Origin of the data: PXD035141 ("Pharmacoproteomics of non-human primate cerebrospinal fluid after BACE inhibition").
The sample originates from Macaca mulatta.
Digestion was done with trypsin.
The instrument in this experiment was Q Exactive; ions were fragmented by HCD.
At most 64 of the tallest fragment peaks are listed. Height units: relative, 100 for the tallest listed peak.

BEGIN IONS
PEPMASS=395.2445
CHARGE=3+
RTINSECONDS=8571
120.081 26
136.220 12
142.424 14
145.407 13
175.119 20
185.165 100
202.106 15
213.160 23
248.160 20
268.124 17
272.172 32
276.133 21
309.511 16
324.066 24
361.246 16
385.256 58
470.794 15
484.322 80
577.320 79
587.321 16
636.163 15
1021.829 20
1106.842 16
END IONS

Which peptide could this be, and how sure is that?
#1 FQPTLLVLPR - 0.99

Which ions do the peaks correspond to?
175.119 -> y1 +R | 272.172 -> y2 +P | 385.256 -> y3 +L | 484.322 -> y4 +V | 276.133 -> b2 +FQ | 587.321 -> b5 +PTL | 120.081 -> immonium F

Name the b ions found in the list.
b2 and b5.

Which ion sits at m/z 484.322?
The annotation at m/z 484.322 is y4, which stands for the last 4 residues (VLPR), charge 1+.

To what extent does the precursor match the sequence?
From the calculated m/z, 395.2448, an error of -0.7 ppm follows.